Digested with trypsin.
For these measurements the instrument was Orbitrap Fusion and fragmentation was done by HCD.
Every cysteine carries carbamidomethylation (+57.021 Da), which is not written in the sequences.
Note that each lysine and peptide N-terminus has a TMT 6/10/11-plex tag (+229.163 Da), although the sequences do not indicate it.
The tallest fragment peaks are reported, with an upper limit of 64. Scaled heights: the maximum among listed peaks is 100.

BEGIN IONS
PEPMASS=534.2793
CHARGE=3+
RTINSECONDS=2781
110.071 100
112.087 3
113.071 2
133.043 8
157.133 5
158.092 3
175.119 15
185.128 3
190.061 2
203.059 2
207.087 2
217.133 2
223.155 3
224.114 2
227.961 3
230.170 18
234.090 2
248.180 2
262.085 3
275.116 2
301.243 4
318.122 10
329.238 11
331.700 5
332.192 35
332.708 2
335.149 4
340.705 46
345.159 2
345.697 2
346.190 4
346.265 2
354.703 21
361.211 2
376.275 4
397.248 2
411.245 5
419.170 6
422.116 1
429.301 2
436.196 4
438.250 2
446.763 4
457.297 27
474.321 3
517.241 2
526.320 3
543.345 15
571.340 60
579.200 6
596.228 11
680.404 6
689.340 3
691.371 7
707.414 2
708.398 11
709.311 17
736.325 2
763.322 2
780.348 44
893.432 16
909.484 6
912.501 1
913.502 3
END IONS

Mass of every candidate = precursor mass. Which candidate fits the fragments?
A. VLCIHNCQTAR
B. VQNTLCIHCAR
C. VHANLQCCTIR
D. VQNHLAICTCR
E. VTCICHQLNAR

Chosen: D (VQNHLAICTCR).

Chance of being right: 0.99
What each peak is: 110.071 [Imm-H] | 571.340 [b3] | 780.348 [y6] | 457.297 [b2] | 354.703 [b4^2] | 230.170 [tag ion] | 709.311 [y5] | 893.432 [y7] | 543.345 [a3] | 175.119 [y1] | 708.398 [b4] | 596.228 [y4] | 329.238 [b1] | 318.122 [y2-NH3] | 133.043 [Imm-C(cam)] | 691.371 [b4-NH3] | 680.404 [a4] | 579.200 [y4-NH3] | 419.170 [y3-NH3] | 411.245 [b5^2] | 157.133 [LA-CO internal] | 301.243 [a1] | 346.190 [b4-NH3^2] | 436.196 [y3] | 446.763 [b6^2] | 335.149 [y2] | 262.085 [CT internal] | 185.128 [LA internal] | 112.087 [Imm-R-NH3] | 158.092 [y1-NH3] | 345.697 [b4-H2O^2] | 345.159 [AIC internal] | 763.322 [y6-NH3] | 429.301 [a2] | 438.250 [b6-NH3^2] | 234.090 [CT-CO internal] | 422.116 [CTC internal]